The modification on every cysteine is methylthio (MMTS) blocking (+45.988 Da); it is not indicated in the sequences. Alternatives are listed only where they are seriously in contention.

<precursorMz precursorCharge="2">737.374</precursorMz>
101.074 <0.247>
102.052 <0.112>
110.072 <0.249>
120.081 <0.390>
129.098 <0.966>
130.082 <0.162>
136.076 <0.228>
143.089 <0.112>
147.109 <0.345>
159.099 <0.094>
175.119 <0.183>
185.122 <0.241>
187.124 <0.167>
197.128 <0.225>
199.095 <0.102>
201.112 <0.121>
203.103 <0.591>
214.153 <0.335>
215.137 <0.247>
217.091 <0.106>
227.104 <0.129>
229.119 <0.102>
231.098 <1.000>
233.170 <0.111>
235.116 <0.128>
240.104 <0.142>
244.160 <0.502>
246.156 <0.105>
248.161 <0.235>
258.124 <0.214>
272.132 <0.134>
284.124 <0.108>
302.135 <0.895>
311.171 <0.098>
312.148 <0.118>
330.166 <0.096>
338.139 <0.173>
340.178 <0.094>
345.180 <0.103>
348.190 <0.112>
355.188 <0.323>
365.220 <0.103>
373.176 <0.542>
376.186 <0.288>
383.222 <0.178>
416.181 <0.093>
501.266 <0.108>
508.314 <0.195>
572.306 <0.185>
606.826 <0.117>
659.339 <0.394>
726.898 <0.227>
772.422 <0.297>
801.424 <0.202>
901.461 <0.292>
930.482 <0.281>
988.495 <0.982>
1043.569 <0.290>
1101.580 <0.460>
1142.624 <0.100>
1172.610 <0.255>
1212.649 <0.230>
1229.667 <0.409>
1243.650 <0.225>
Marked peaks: y4 at 501.266, y5 +A at 572.306, y6 +S at 659.339, y7 +I at 772.422, y8 +E at 901.461, y9 +S at 988.495, y10 +L at 1101.580, y11 +A at 1172.610, y12 +A at 1243.650, b2 +TE at 231.098, b3 +A at 302.135, b4 +A at 373.176, b3-18 at 284.124, a2 at 203.103, int. LSE at 330.166, int. SAQE at 416.181
Likeliest peptide: TEAALSEISAQEPK
Conf.: 99%
Close rivals: none in contention
Elemental formula: C62H104N16O25
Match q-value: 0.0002
Order not fixed by the main ion series: T1-E2, Q11-K14

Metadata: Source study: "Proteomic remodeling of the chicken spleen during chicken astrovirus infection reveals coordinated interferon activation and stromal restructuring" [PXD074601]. In terms of species, the sample is from Gallus gallus. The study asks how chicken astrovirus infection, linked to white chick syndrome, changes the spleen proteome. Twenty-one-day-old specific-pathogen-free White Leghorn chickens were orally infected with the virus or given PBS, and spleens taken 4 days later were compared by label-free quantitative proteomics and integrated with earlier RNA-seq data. The protein sample was treated with trypsin for digestion. The instrument used was Q Exactive.